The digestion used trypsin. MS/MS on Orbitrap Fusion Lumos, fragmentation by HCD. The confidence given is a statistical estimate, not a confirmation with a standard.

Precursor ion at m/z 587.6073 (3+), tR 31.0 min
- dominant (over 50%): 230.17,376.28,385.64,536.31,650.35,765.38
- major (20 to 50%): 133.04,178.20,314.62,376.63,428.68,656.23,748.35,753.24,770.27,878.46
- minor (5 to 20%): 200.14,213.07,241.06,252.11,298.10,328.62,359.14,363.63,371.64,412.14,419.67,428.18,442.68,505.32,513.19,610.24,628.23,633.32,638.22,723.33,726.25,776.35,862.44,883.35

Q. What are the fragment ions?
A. 133.04 a1+ | 230.17 whole tag | 252.11 internal-HN | 298.10 internal-C[+57.0215]H | 328.62 b5++ | 359.14 b3+ | 376.28 y1+ | 376.63 b6-H2O++ | 385.64 b6++ | 412.14 internal-C[+57.0215]HN | 513.19 internal-TC[+57.0215]HN | 536.31 y2+ | 610.24 internal-PTC[+57.0215]HN | 628.23 a5+ | 633.32 y3-NH3+ | 638.22 b5-H2O+ | 650.35 y3+ | 656.23 b5+ | 723.33 internal-PTC[+57.0215]HNI | 748.35 y4-NH3+ | 753.24 b6-NH3+ | 765.38 y4+ | 770.27 b6+ | 878.46 y5+ | 883.35 b7+

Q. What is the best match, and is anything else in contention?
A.
1) C[+57.0215]PTC[+57.0215]HNIIDNC[+57.0215]K[+229.1629] 0.99

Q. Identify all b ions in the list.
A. b3, b5, b6 and b7.

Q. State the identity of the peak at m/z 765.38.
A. The peak at m/z 765.38 is y4+: the last 4 residues (DNCK), charge 1+.

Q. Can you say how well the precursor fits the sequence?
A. We calculate m/z 587.6075, so the error is -0.3 ppm.

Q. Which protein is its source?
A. Cytosolic 5'-nucleotidase 3A (Nt5c3a, Q9D020), residues 98 to 109; number of other genes with the same peptide: 1.